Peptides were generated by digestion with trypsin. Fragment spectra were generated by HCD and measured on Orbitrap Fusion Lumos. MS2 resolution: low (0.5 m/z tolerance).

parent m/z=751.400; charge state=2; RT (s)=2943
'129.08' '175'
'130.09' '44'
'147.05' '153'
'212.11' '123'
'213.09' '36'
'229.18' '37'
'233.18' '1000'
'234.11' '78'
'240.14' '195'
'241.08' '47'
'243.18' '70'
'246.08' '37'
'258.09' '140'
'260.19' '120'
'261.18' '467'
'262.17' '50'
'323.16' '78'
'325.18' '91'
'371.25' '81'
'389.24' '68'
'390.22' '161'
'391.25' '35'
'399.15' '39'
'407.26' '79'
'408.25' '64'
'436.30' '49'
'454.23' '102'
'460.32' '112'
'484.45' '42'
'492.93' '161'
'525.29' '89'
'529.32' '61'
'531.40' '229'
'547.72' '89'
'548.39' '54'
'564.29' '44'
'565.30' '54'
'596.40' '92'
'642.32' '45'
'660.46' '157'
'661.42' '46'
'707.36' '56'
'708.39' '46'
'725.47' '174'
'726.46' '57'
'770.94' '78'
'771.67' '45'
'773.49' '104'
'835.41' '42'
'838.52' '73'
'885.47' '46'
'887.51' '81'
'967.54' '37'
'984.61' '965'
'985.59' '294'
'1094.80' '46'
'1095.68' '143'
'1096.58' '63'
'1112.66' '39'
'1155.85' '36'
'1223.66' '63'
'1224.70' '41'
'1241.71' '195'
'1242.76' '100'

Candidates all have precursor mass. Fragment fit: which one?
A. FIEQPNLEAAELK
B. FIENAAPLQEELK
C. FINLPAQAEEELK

FIEQPNLEAAELK (A). In terms of matched b and y ions, the counts are 14 for A, 9 for B and 8 for C.

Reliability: 99%
Interpreted peaks: 129.08 y1-H2O, 147.05 y1, 233.18 a2, 260.19 y2, 261.18 b2, 371.25 y3-H2O, 389.24 y3, 390.22 b3, 391.25 b3+i, 460.32 y4, 492.93 y9^2, 531.40 y5, 642.32 y6-H2O, 660.46 y6, 661.42 y6+i, 773.49 y7, 887.51 y8, 967.54 y9-NH3, 984.61 y9, 985.59 y9+i, 1095.68 b10-H2O or y10-NH3, 1112.66 y10, 1223.66 y11-H2O, 1241.71 y11, 1242.76 y11+i